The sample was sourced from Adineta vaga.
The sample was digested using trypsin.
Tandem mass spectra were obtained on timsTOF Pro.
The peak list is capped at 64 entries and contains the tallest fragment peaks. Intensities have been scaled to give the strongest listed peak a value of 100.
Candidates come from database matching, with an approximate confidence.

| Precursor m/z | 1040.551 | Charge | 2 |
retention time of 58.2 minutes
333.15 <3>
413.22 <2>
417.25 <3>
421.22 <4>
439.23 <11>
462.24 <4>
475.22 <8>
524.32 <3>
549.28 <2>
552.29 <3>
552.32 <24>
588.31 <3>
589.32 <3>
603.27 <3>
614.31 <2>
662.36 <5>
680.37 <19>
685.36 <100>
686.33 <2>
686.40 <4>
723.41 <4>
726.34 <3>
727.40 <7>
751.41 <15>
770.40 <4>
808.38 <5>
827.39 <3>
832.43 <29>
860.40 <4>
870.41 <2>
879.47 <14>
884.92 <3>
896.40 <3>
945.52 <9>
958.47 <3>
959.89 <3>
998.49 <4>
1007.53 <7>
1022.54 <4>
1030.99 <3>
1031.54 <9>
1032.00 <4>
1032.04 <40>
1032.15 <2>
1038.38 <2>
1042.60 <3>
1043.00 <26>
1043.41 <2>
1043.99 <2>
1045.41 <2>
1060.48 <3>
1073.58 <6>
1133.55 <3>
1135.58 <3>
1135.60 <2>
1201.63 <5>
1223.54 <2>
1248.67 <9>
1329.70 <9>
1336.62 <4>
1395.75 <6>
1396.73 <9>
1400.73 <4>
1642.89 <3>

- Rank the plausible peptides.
  HSTLLQAQQQLFPGNELR (99%)

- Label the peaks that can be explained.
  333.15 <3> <unknown>
413.22 <2> <unknown>
417.25 <3> <y3>
421.22 <4> <b4-H2O>
439.23 <11> <b4>
462.24 <4> <unknown>
475.22 <8> <unknown>
524.32 <3> <a5>
549.28 <2> <unknown>
552.29 <3> <unknown>
552.32 <24> <b5>
588.31 <3> <y5>
589.32 <3> <unknown>
603.27 <3> <unknown>
614.31 <2> <unknown>
662.36 <5> <b6-H2O>
680.37 <19> <b6>
685.36 <100> <y6>
686.33 <2> <unknown>
686.40 <4> <unknown>
723.41 <4> <a7>
726.34 <3> <unknown>
727.40 <7> <unknown>
751.41 <15> <b7>
770.40 <4> <unknown>
808.38 <5> <unknown>
827.39 <3> <unknown>
832.43 <29> <y7>
860.40 <4> <unknown>
870.41 <2> <unknown>
879.47 <14> <b8>
884.92 <3> <unknown>
896.40 <3> <unknown>
945.52 <9> <y8>
958.47 <3> <unknown>
959.89 <3> <unknown>
998.49 <4> <unknown>
1007.53 <7> <b9>
1022.54 <4> <unknown>
1030.99 <3> <unknown>
1031.54 <9> <precursor-H2O 2+>
1032.00 <4> <unknown>
1032.04 <40> <precursor-NH3 2+>
1032.15 <2> <unknown>
1038.38 <2> <unknown>
1042.60 <3> <unknown>
1043.00 <26> <unknown>
1043.41 <2> <unknown>
1043.99 <2> <unknown>
1045.41 <2> <unknown>
1060.48 <3> <unknown>
1073.58 <6> <y9>
1133.55 <3> <unknown>
1135.58 <3> <b10>
1135.60 <2> <unknown>
1201.63 <5> <y10>
1223.54 <2> <unknown>
1248.67 <9> <b11>
1329.70 <9> <y11>
1336.62 <4> <unknown>
1395.75 <6> <b12>
1396.73 <9> <unknown>
1400.73 <4> <y12>
1642.89 <3> <unknown>

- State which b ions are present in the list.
  b4, b5, b6, b7, b8, b9, b10, b11 and b12.

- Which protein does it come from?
  Uncharacterized protein (XAT740_LOCUS53396, A0A816DUB4, Adineta ricciae), residues 470 to 487 (shared; other genes: 5).

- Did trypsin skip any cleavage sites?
  It has none.